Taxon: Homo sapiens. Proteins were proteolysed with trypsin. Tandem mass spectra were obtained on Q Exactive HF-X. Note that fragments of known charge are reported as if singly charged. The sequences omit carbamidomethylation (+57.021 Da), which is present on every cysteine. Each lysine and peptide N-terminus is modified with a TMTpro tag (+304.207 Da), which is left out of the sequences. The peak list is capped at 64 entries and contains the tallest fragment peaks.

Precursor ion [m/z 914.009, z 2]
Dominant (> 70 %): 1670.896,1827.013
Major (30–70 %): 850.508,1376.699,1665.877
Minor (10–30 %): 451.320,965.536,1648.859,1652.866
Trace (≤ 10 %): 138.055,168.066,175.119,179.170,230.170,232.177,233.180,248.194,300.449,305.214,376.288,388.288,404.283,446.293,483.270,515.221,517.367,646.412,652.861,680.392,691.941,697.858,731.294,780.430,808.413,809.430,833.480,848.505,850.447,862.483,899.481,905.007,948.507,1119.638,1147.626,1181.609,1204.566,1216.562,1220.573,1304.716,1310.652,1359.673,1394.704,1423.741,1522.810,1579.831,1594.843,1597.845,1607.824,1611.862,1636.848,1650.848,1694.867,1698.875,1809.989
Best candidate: VIETN(deam)RENDK
ID confidence: 0.99
Modifications: deamidation on N5 | Intensity explained: 42% | Bonds covered: 7 of 9 | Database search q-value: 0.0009 | Organism: Homo sapiens
Peaks accounted for:
cleaved tag 305.214
a1 376.288
b1 404.283
y1 451.320
y5^2 483.270
internal N(deam)REN 515.221
b2 517.367
b3 646.412
y3 680.392
y4 809.430
b5 862.483
p-H2O^2 905.007
y5-NH3 948.507
y5 965.536
a7 1119.638
b7 1147.626
y7 1181.609
y8 1310.652
b9-NH3 1359.673
b9 1376.699
y9 1423.741
p 1827.013